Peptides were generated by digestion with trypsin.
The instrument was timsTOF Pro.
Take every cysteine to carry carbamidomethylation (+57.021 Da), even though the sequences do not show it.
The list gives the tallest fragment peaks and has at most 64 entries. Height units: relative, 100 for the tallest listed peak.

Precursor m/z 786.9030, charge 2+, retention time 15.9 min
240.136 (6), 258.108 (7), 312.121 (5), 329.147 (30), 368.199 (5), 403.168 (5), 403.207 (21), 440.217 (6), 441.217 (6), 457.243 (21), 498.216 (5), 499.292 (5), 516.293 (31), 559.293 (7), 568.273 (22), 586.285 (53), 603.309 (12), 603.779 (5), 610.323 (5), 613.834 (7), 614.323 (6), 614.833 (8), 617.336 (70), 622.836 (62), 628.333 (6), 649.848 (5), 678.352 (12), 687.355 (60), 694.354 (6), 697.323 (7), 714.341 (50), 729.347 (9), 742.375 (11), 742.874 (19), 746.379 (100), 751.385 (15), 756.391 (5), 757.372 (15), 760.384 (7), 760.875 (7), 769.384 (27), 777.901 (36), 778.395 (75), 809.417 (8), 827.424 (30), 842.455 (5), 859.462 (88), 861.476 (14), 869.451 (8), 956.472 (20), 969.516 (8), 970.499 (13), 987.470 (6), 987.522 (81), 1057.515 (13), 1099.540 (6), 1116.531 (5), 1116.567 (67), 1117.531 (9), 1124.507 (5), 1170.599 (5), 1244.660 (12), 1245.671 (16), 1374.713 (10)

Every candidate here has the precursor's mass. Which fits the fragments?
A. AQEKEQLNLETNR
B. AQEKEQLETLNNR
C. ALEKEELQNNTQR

Candidate B. The b and y ions that match come to 13 for A, 19 for B and 2 for C.

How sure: 99%
Marked peaks: 258.108: int. QE | 312.121: b3-NH3 | 329.147: b3 | 403.207: y3 | 440.217: b4-NH3 | 457.243: b4 | 516.293: y4 | 568.273: b5-H2O | 586.285: b5 | 613.834: y10-H2O 2+ | 614.323: y10-NH3 2+ | 617.336: y5 | 622.836: y10 2+ | 678.352: y11-H2O 2+ | 687.355: y11 2+ | 697.323: b6-NH3 | 714.341: b6 | 729.347: y6-NH3 | 742.375: y12-H2O 2+ | 742.874: y12-NH3 2+ | 746.379: y6 | 751.385: y12 2+ | 777.901: precursor-H2O 2+ | 778.395: precursor-NH3 2+ | 809.417: b7-H2O | 827.424: b7 | 859.462: y7 | 956.472: b8 | 969.516: y8-H2O | 970.499: y8-NH3 | 987.522: y8 | 1057.515: b9 | 1099.540: y9-NH3 | 1116.567: y9 | 1170.599: b10 | 1244.660: y10 | 1245.671: y10 isotope